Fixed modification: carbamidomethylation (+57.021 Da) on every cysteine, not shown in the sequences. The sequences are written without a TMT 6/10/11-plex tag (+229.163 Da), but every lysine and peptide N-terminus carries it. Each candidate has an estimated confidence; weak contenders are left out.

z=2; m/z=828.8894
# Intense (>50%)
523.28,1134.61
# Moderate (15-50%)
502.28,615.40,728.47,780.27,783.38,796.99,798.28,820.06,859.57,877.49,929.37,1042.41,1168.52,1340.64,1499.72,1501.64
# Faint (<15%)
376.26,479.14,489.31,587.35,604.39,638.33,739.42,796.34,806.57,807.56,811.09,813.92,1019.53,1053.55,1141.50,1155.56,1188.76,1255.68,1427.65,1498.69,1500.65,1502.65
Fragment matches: {"y(4)": 523.28, "y(5)": 638.33, "y(6)": 798.28, "y(7)": 929.37, "y(8)": 1042.41, "y(9)": 1155.56, "y(11)": 1340.64, "b(3)": 502.28, "b(4)": 615.40, "b(5)": 728.47, "b(6)": 859.57, "b(7)": 1019.53, "b(8)": 1134.61, "y(6)-H2O": 780.27, "a(4)": 587.35, "parent-H2O++": 820.06}
Best match: SGQLLMCDTCSR
Estimated confidence: 99%
Mods: only the fixed ones
Precursor mass error: +0.6 ppm
Share of listed intensity explained: 62%
Cleavages seen: 7 of 11
From protein: PHD finger protein 21A (PHF21A, Q96BD5)
Measured neutral mass: 1655.764 Da
Residues the ladder does not order: G2-Q3, T9-R12

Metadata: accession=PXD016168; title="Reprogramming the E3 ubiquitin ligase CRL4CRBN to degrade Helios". Source organism: Homo sapiens. Sample details: run type: fraction series; strain: Jurkat; material: cells; health: T-cell acute lymphoblastic leukemia cell line; time: 4 hours; tmt channels: vehicle (DMSO) x3, ALV1 1 µM, ALV2 1 µM; fraction: 10. The digesting enzyme was trypsin. Fragmentation was carried out by CID, with Orbitrap Fusion Lumos as the instrument. Fragments were measured at unit resolution, so match them within 0.5 m/z.